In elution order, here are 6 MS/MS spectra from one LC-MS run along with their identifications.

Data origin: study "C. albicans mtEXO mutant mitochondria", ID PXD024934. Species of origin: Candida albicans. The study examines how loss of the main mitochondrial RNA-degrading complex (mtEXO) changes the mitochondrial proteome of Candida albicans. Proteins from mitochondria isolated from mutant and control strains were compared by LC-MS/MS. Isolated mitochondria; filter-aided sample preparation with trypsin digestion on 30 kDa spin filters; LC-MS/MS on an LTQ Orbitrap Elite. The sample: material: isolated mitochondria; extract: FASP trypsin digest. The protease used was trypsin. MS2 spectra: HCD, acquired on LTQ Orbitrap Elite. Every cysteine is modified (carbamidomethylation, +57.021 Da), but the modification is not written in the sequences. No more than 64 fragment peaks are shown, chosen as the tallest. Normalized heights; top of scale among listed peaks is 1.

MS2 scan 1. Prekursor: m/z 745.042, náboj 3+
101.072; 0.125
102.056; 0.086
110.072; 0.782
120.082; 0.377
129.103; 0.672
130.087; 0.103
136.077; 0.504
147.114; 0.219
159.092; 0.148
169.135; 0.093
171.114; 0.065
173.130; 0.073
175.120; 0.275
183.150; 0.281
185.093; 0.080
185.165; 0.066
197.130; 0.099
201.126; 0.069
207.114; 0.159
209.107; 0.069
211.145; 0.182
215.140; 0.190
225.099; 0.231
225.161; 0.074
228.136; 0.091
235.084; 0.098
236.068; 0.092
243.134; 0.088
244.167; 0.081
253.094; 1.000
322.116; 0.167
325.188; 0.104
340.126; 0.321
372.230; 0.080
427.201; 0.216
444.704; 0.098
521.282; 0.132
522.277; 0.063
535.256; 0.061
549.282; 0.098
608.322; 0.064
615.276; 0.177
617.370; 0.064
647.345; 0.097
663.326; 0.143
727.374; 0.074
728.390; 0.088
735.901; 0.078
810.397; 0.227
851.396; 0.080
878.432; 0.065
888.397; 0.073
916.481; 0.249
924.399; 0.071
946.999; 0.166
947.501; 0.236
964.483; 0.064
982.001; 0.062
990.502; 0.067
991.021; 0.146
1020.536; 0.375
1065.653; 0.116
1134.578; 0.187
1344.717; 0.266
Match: DHSPISNHPLNPLFCGSLAR with an M+1 precursor
Assignment confidence: 90%
Other possibilities: none close
Identified fragments:
101.072; 0.125 (unassigned)
102.056; 0.086 (unassigned)
110.072; 0.782 (H immonium)
120.082; 0.377 (F immonium)
129.103; 0.672 (unassigned)
130.087; 0.103 (unassigned)
136.077; 0.504 (unassigned)
147.114; 0.219 (unassigned)
159.092; 0.148 (unassigned)
169.135; 0.093 (unassigned)
171.114; 0.065 (unassigned)
173.130; 0.073 (internal-IS-CO)
175.120; 0.275 (y1)
183.150; 0.281 (internal-PI-CO)
185.093; 0.080 (internal-SP)
185.165; 0.066 (unassigned)
197.130; 0.099 (unassigned)
201.126; 0.069 (internal-IS)
207.114; 0.159 (unassigned)
209.107; 0.069 (unassigned)
211.145; 0.182 (internal-PI)
215.140; 0.190 (unassigned)
225.099; 0.231 (a2)
225.161; 0.074 (unassigned)
228.136; 0.091 (internal-LN)
235.084; 0.098 (b2-H2O)
236.068; 0.092 (unassigned)
243.134; 0.088 (unassigned)
244.167; 0.081 (unassigned)
253.094; 1.000 (b2)
322.116; 0.167 (b3-H2O)
325.188; 0.104 (internal-PLN)
340.126; 0.321 (b3)
372.230; 0.080 (unassigned)
427.201; 0.216 (unassigned)
444.704; 0.098 (b8 2+)
521.282; 0.132 (unassigned)
522.277; 0.063 (unassigned)
535.256; 0.061 (unassigned)
549.282; 0.098 (internal-PISNH)
608.322; 0.064 (unassigned)
615.276; 0.177 (unassigned)
617.370; 0.064 (unassigned)
647.345; 0.097 (unassigned)
663.326; 0.143 (y6)
727.374; 0.074 (unassigned)
728.390; 0.088 (unassigned)
735.901; 0.078 (unassigned)
810.397; 0.227 (y7)
851.396; 0.080 (unassigned)
878.432; 0.065 (unassigned)
888.397; 0.073 (b8)
916.481; 0.249 (unassigned)
924.399; 0.071 (unassigned)
946.999; 0.166 (y17 2+)
947.501; 0.236 (y17 2+ M+1)
964.483; 0.064 (unassigned)
982.001; 0.062 (y18-NH3 2+)
990.502; 0.067 (unassigned)
991.021; 0.146 (unassigned)
1020.536; 0.375 (y9)
1065.653; 0.116 (unassigned)
1134.578; 0.187 (y10)
1344.717; 0.266 (y12)

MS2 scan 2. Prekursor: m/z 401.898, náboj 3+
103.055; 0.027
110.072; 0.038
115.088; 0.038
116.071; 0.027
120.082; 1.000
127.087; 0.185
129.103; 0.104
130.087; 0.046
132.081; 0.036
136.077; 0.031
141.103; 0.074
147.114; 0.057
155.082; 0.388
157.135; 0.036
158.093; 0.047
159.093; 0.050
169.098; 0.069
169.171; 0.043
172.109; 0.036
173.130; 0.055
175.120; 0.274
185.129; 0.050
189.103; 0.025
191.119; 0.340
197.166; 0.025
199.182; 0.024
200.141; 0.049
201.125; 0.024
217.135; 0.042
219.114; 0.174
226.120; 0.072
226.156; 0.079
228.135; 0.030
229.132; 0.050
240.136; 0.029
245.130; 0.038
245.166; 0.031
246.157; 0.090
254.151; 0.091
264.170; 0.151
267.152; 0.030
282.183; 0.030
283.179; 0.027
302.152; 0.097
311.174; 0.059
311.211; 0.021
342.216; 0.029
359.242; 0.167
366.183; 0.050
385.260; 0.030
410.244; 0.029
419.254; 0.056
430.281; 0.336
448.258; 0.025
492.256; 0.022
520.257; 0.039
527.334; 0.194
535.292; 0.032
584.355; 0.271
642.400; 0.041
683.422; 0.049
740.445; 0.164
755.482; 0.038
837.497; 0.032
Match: AFFPGVGPALAR with an M+1 precursor
Assignment confidence: 99%
Other possibilities: none close
Identified fragments:
103.055; 0.027 (unassigned)
110.072; 0.038 (unassigned)
115.088; 0.038 (unassigned)
116.071; 0.027 (unassigned)
120.082; 1.000 (F immonium)
127.087; 0.185 (internal-PG-CO)
129.103; 0.104 (unassigned)
130.087; 0.046 (unassigned)
132.081; 0.036 (unassigned)
136.077; 0.031 (unassigned)
141.103; 0.074 (internal-PA-CO)
147.114; 0.057 (unassigned)
155.082; 0.388 (internal-PG)
157.135; 0.036 (internal-AL-CO)
158.093; 0.047 (y1-NH3)
159.093; 0.050 (unassigned)
169.098; 0.069 (internal-PA)
169.171; 0.043 (unassigned)
172.109; 0.036 (unassigned)
173.130; 0.055 (unassigned)
175.120; 0.274 (y1)
185.129; 0.050 (internal-AL)
189.103; 0.025 (unassigned)
191.119; 0.340 (a2)
197.166; 0.025 (unassigned)
199.182; 0.024 (unassigned)
200.141; 0.049 (unassigned)
201.125; 0.024 (unassigned)
217.135; 0.042 (internal-FP-CO)
219.114; 0.174 (b2)
226.120; 0.072 (internal-GPA)
226.156; 0.079 (unassigned)
228.135; 0.030 (unassigned)
229.132; 0.050 (y2-NH3)
240.136; 0.029 (unassigned)
245.130; 0.038 (internal-FP)
245.166; 0.031 (unassigned)
246.157; 0.090 (y2)
254.151; 0.091 (internal-PGV)
264.170; 0.151 (y5 2+)
267.152; 0.030 (unassigned)
282.183; 0.030 (internal-PAL)
283.179; 0.027 (unassigned)
302.152; 0.097 (internal-FPG)
311.174; 0.059 (internal-PGVG)
311.211; 0.021 (unassigned)
342.216; 0.029 (y7 2+)
359.242; 0.167 (y3)
366.183; 0.050 (b3)
385.260; 0.030 (unassigned)
410.244; 0.029 (unassigned)
419.254; 0.056 (y9 2+)
430.281; 0.336 (y4)
448.258; 0.025 (unassigned)
492.256; 0.022 (unassigned)
520.257; 0.039 (b5)
527.334; 0.194 (y5)
535.292; 0.032 (unassigned)
584.355; 0.271 (y6)
642.400; 0.041 (unassigned)
683.422; 0.049 (y7)
740.445; 0.164 (y8)
755.482; 0.038 (unassigned)
837.497; 0.032 (y9)

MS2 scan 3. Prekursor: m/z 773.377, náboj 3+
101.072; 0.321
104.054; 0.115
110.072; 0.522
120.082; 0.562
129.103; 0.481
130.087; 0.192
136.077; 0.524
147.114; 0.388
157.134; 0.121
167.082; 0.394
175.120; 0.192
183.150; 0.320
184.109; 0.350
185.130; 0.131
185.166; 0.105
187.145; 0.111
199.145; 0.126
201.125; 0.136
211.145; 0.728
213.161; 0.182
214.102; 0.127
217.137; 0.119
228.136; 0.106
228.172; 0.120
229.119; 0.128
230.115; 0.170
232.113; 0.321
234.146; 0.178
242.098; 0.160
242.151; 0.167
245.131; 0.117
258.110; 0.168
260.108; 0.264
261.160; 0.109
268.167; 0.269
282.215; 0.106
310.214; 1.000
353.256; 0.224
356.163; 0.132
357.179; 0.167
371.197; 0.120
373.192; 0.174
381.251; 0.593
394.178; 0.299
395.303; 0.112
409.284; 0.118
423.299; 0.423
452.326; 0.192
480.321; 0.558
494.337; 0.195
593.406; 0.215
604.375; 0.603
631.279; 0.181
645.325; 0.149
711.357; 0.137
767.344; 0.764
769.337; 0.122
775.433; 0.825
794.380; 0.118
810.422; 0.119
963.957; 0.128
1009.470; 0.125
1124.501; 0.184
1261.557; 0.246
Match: QMIQEVVVQHDLEPFECSK with an M+2 precursor
Assignment confidence: 99%
Other possibilities: none close
Identified fragments:
101.072; 0.321 (a1)
104.054; 0.115 (M immonium)
110.072; 0.522 (H immonium)
120.082; 0.562 (F immonium)
129.103; 0.481 (y1-H2O)
130.087; 0.192 (y1-NH3)
136.077; 0.524 (unassigned)
147.114; 0.388 (y1)
157.134; 0.121 (unassigned)
167.082; 0.394 (unassigned)
175.120; 0.192 (unassigned)
183.150; 0.320 (unassigned)
184.109; 0.350 (unassigned)
185.130; 0.131 (unassigned)
185.166; 0.105 (unassigned)
187.145; 0.111 (unassigned)
199.145; 0.126 (unassigned)
201.125; 0.136 (unassigned)
211.145; 0.728 (unassigned)
213.161; 0.182 (unassigned)
214.102; 0.127 (unassigned)
217.137; 0.119 (unassigned)
228.136; 0.106 (unassigned)
228.172; 0.120 (unassigned)
229.119; 0.128 (unassigned)
230.115; 0.170 (unassigned)
232.113; 0.321 (a2)
234.146; 0.178 (y2)
242.098; 0.160 (b2-H2O)
242.151; 0.167 (unassigned)
245.131; 0.117 (unassigned)
258.110; 0.168 (unassigned)
260.108; 0.264 (b2)
261.160; 0.109 (unassigned)
268.167; 0.269 (unassigned)
282.215; 0.106 (unassigned)
310.214; 1.000 (unassigned)
353.256; 0.224 (unassigned)
356.163; 0.132 (b3-NH3)
357.179; 0.167 (internal-QEV)
371.197; 0.120 (internal-IQE)
373.192; 0.174 (b3)
381.251; 0.593 (unassigned)
394.178; 0.299 (y3)
395.303; 0.112 (unassigned)
409.284; 0.118 (unassigned)
423.299; 0.423 (unassigned)
452.326; 0.192 (unassigned)
480.321; 0.558 (unassigned)
494.337; 0.195 (unassigned)
593.406; 0.215 (unassigned)
604.375; 0.603 (unassigned)
631.279; 0.181 (y10 2+)
645.325; 0.149 (b11-H2O 2+)
711.357; 0.137 (b6-H2O)
767.344; 0.764 (y6)
769.337; 0.122 (unassigned)
775.433; 0.825 (unassigned)
794.380; 0.118 (y13 2+)
810.422; 0.119 (b7-H2O)
963.957; 0.128 (y16-NH3 2+)
1009.470; 0.125 (y8)
1124.501; 0.184 (y9)
1261.557; 0.246 (y10)

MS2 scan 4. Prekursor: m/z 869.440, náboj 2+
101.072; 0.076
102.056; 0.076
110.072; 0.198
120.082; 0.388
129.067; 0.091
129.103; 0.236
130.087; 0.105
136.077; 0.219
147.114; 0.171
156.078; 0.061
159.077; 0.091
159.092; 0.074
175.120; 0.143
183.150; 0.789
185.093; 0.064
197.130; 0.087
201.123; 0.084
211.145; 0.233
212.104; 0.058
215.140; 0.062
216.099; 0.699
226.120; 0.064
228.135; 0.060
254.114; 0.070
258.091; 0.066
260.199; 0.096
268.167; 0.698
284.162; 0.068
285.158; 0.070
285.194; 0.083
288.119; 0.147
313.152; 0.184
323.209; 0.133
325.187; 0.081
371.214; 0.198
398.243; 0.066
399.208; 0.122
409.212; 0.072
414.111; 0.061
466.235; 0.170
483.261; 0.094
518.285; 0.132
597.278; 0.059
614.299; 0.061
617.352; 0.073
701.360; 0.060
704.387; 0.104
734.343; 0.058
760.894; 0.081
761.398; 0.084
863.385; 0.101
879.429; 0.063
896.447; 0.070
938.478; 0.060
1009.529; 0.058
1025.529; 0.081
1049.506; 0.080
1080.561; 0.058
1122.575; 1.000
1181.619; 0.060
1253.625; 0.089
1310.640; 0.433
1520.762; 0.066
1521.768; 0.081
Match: TNPIGMPSSFSVEELK with an M+2 precursor
Assignment confidence: 99%
Other possibilities: none close
Identified fragments:
101.072; 0.076 (unassigned)
102.056; 0.076 (E immonium)
110.072; 0.198 (unassigned)
120.082; 0.388 (F immonium)
129.067; 0.091 (unassigned)
129.103; 0.236 (y1-H2O)
130.087; 0.105 (y1-NH3)
136.077; 0.219 (unassigned)
147.114; 0.171 (y1)
156.078; 0.061 (unassigned)
159.077; 0.091 (unassigned)
159.092; 0.074 (unassigned)
175.120; 0.143 (unassigned)
183.150; 0.789 (internal-PI-CO)
185.093; 0.064 (internal-PS)
197.130; 0.087 (unassigned)
201.123; 0.084 (unassigned)
211.145; 0.233 (internal-PI)
212.104; 0.058 (internal-NP)
215.140; 0.062 (unassigned)
216.099; 0.699 (b2)
226.120; 0.064 (unassigned)
228.135; 0.060 (unassigned)
254.114; 0.070 (unassigned)
258.091; 0.066 (unassigned)
260.199; 0.096 (y2)
268.167; 0.698 (internal-PIG)
284.162; 0.068 (unassigned)
285.158; 0.070 (a3)
285.194; 0.083 (unassigned)
288.119; 0.147 (unassigned)
313.152; 0.184 (b3)
323.209; 0.133 (unassigned)
325.187; 0.081 (internal-NPI)
371.214; 0.198 (unassigned)
398.243; 0.066 (unassigned)
399.208; 0.122 (internal-PIGM)
409.212; 0.072 (b4-NH3)
414.111; 0.061 (unassigned)
466.235; 0.170 (b5-NH3)
483.261; 0.094 (b5)
518.285; 0.132 (y4)
597.278; 0.059 (b6-NH3)
614.299; 0.061 (b6)
617.352; 0.073 (y5)
701.360; 0.060 (unassigned)
704.387; 0.104 (y6)
734.343; 0.058 (unassigned)
760.894; 0.081 (y14 2+)
761.398; 0.084 (y14 2+ M+1)
863.385; 0.101 (unassigned)
879.429; 0.063 (unassigned)
896.447; 0.070 (unassigned)
938.478; 0.060 (y8)
1009.529; 0.058 (unassigned)
1025.529; 0.081 (y9)
1049.506; 0.080 (unassigned)
1080.561; 0.058 (unassigned)
1122.575; 1.000 (y10)
1181.619; 0.060 (unassigned)
1253.625; 0.089 (y11)
1310.640; 0.433 (y12)
1520.762; 0.066 (y14)
1521.768; 0.081 (y14 M+1)

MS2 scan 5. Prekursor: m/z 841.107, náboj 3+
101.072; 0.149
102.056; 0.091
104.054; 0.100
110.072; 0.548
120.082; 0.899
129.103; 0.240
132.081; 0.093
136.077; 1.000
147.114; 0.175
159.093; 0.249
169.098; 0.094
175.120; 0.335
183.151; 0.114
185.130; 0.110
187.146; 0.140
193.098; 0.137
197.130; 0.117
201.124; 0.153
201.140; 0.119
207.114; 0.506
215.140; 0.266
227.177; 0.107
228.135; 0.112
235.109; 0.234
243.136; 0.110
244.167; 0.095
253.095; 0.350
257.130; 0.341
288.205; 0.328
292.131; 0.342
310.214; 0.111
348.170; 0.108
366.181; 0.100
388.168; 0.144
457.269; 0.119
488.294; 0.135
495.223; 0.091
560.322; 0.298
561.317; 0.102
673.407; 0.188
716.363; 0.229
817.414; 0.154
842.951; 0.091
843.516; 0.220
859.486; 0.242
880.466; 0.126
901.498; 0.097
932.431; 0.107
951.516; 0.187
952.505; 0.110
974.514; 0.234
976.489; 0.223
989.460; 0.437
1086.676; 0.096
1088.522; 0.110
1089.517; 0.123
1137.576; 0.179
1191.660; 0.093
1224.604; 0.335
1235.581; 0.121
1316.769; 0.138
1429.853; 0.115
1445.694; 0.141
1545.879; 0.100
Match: ITLELPPASTVYFVGDTPESDIR with an M+1 precursor
Assignment confidence: 90%
Other possibilities: none close
Identified fragments:
101.072; 0.149 (unassigned)
102.056; 0.091 (E immonium)
104.054; 0.100 (unassigned)
110.072; 0.548 (unassigned)
120.082; 0.899 (F immonium)
129.103; 0.240 (unassigned)
132.081; 0.093 (unassigned)
136.077; 1.000 (Y immonium)
147.114; 0.175 (unassigned)
159.093; 0.249 (unassigned)
169.098; 0.094 (unassigned)
175.120; 0.335 (y1)
183.151; 0.114 (unassigned)
185.130; 0.110 (unassigned)
187.146; 0.140 (a2)
193.098; 0.137 (unassigned)
197.130; 0.117 (b2-H2O)
201.124; 0.153 (unassigned)
201.140; 0.119 (unassigned)
207.114; 0.506 (unassigned)
215.140; 0.266 (b2)
227.177; 0.107 (unassigned)
228.135; 0.112 (unassigned)
235.109; 0.234 (unassigned)
243.136; 0.110 (unassigned)
244.167; 0.095 (unassigned)
253.095; 0.350 (unassigned)
257.130; 0.341 (unassigned)
288.205; 0.328 (y2)
292.131; 0.342 (unassigned)
310.214; 0.111 (b3-H2O)
348.170; 0.108 (unassigned)
366.181; 0.100 (unassigned)
388.168; 0.144 (unassigned)
457.269; 0.119 (b4)
488.294; 0.135 (unassigned)
495.223; 0.091 (unassigned)
560.322; 0.298 (unassigned)
561.317; 0.102 (unassigned)
673.407; 0.188 (unassigned)
716.363; 0.229 (y6)
817.414; 0.154 (y7)
842.951; 0.091 (unassigned)
843.516; 0.220 (unassigned)
859.486; 0.242 (unassigned)
880.466; 0.126 (unassigned)
901.498; 0.097 (unassigned)
932.431; 0.107 (y8)
951.516; 0.187 (unassigned)
952.505; 0.110 (unassigned)
974.514; 0.234 (unassigned)
976.489; 0.223 (unassigned)
989.460; 0.437 (y9)
1086.676; 0.096 (unassigned)
1088.522; 0.110 (y10)
1089.517; 0.123 (y10 M+1)
1137.576; 0.179 (unassigned)
1191.660; 0.093 (unassigned)
1224.604; 0.335 (unassigned)
1235.581; 0.121 (unassigned)
1316.769; 0.138 (unassigned)
1429.853; 0.115 (unassigned)
1445.694; 0.141 (unassigned)
1545.879; 0.100 (unassigned)

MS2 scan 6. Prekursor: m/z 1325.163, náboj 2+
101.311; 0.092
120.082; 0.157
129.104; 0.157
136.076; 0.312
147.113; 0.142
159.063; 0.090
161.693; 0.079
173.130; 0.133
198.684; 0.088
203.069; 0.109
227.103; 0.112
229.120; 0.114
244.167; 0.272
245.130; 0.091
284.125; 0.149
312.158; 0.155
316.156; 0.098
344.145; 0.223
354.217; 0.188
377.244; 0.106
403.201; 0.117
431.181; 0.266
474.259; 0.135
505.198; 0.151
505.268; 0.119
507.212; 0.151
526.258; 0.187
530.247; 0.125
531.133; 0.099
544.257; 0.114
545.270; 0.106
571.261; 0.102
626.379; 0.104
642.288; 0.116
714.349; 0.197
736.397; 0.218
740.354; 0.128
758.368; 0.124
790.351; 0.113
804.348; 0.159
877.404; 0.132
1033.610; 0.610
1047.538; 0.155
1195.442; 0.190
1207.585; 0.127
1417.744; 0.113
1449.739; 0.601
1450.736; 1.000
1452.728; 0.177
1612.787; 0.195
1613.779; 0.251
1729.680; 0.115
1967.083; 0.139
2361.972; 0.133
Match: VDSLDDLYLYPFASPVDYVTEPK with an M+3 precursor
Assignment confidence: 90%
Other possibilities: none close
Identified fragments:
101.311; 0.092 (unassigned)
120.082; 0.157 (F immonium)
129.104; 0.157 (y1-H2O)
136.076; 0.312 (Y immonium)
147.113; 0.142 (y1)
159.063; 0.090 (unassigned)
161.693; 0.079 (unassigned)
173.130; 0.133 (unassigned)
198.684; 0.088 (unassigned)
203.069; 0.109 (unassigned)
227.103; 0.112 (unassigned)
229.120; 0.114 (unassigned)
244.167; 0.272 (y2)
245.130; 0.091 (unassigned)
284.125; 0.149 (b3-H2O)
312.158; 0.155 (internal-PVD)
316.156; 0.098 (unassigned)
344.145; 0.223 (internal-LDD)
354.217; 0.188 (unassigned)
377.244; 0.106 (unassigned)
403.201; 0.117 (internal-PFAS)
431.181; 0.266 (internal-DSLD)
474.259; 0.135 (y4)
505.198; 0.151 (unassigned)
505.268; 0.119 (internal-DLYL)
507.212; 0.151 (internal-DDLY)
526.258; 0.187 (unassigned)
530.247; 0.125 (b5)
531.133; 0.099 (unassigned)
544.257; 0.114 (unassigned)
545.270; 0.106 (unassigned)
571.261; 0.102 (unassigned)
626.379; 0.104 (unassigned)
642.288; 0.116 (unassigned)
714.349; 0.197 (unassigned)
736.397; 0.218 (y6)
740.354; 0.128 (b7-H2O)
758.368; 0.124 (b7)
790.351; 0.113 (unassigned)
804.348; 0.159 (unassigned)
877.404; 0.132 (unassigned)
1033.610; 0.610 (unassigned)
1047.538; 0.155 (y9)
1195.442; 0.190 (unassigned)
1207.585; 0.127 (y21-H2O 2+)
1417.744; 0.113 (unassigned)
1449.739; 0.601 (y13)
1450.736; 1.000 (y13 M+1)
1452.728; 0.177 (unassigned)
1612.787; 0.195 (y14)
1613.779; 0.251 (y14 M+1)
1729.680; 0.115 (unassigned)
1967.083; 0.139 (unassigned)
2361.972; 0.133 (unassigned)